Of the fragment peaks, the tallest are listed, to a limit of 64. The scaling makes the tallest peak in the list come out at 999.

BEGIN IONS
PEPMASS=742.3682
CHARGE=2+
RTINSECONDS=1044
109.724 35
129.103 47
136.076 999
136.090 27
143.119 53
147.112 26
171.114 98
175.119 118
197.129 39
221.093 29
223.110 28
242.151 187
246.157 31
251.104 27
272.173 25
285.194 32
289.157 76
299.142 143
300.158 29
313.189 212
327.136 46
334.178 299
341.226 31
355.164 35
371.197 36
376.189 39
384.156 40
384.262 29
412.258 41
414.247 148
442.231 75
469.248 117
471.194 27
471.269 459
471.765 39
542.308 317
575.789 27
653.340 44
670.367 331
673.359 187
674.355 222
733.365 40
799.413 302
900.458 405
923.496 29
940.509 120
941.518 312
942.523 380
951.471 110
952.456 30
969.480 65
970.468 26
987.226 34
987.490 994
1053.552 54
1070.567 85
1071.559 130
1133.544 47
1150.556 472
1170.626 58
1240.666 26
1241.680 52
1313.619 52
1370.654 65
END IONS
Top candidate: LGYYSTEQAGPAAR (confident, 99%)
Chemical formula: C65H98N18O22; Theoretical neutral mass: 1482.7103 Da; Mass error: +7.8 ppm; Explained intensity: 65%; Bonds covered: 12 of 13; Stretches of unproven order: P11-A12
Annotated peaks: 136.076 -> immonium Y | 143.119 -> a_2 | 171.114 -> b_2 | 175.119 -> y_1 | 221.093 -> internal GY | 223.110 -> internal YS-CO | 246.157 -> y_2 | 251.104 -> internal YS | 299.142 -> internal YY-CO | 327.136 -> internal YY | 334.178 -> b_3 | 384.156 -> internal GYY | 414.247 -> y_4 | 471.194 -> internal GYYS | 471.269 -> y_5 | 542.308 -> y_6 | 653.340 -> y_7-NH3 | 670.367 -> y_7 | 733.365 -> precursor-H2O 2+ | 799.413 -> y_8 | 900.458 -> y_9 | 969.480 -> y_10-H2O | 970.468 -> y_10-NH3 | 987.490 -> y_10 | 1150.556 -> y_11 | 1313.619 -> y_12 | 1370.654 -> y_13
Probably co-isolated: AAVAVEPAVPEQATK, charge 2, m/z 740.91; its peaks: 147.112 -> y_1 | 242.151 -> b_3 | 313.189 -> b_4 | 412.258 -> b_5 | 673.359 -> y_6 | 940.509 -> y_9

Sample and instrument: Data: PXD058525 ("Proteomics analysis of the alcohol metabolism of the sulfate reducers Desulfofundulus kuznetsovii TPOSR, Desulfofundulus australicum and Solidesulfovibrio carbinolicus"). Conditions of this sample: material: cells; genotype: wild type; treatment: electron donor: ethanol; dose: 20 mM; medium: sulfate basal medium with cobalt and vitamin B12; time: mid-exponential phase. The digestion used trypsin. Which instrument and fragmentation? Orbitrap Exploris 480 and HCD.